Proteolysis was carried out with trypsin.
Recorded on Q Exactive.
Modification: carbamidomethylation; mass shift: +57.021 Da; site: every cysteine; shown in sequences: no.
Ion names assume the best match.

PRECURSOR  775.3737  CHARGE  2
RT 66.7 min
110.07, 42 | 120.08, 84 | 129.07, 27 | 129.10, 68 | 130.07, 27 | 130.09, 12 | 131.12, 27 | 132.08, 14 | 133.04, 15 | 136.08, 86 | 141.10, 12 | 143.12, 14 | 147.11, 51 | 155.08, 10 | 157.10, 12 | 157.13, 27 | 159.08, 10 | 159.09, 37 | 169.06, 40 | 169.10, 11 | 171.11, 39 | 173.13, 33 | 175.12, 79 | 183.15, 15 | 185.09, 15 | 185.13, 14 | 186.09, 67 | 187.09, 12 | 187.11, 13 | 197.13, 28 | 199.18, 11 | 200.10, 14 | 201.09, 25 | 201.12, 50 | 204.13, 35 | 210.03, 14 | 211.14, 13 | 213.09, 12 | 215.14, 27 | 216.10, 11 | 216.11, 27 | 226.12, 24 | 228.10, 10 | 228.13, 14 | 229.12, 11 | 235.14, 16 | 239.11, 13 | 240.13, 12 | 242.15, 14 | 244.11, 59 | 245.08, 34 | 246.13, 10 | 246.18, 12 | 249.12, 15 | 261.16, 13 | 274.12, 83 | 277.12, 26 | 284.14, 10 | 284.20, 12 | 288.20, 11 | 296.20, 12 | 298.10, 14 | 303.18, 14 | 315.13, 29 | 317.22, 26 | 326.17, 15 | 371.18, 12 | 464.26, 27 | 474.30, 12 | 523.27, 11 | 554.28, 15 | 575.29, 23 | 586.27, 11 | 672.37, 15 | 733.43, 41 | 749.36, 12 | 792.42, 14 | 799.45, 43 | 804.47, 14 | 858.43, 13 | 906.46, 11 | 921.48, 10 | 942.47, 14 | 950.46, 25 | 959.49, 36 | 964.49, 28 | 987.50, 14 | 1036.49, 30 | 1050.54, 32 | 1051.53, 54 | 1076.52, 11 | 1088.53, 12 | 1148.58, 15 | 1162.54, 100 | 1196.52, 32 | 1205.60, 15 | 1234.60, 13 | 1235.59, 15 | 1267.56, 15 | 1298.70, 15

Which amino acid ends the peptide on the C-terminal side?
Lysine [K].

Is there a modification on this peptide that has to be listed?
Yes, the peptide bears oxidation on M12.

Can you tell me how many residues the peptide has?
Residues: 15.

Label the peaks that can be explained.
[(147.11, "y1"), (204.13, "y2"), (317.22, "y3"), (464.26, "y4"), (733.43, "y7"), (804.47, "y8"), (964.49, "y9"), (1051.53, "y10"), (1148.58, "y11"), (1205.60, "y12"), (244.11, "b2"), (586.27, "b6"), (129.10, "y1-H2O"), (130.09, "y1-NH3"), (187.11, "y2-NH3"), (216.11, "a2"), (133.04, "imm. C(cam)"), (159.09, "imm. W")]

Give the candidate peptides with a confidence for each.
GWTGPSCAGLVM(+15.99)LGK
Estimated confidence: 0.90
Also possible: none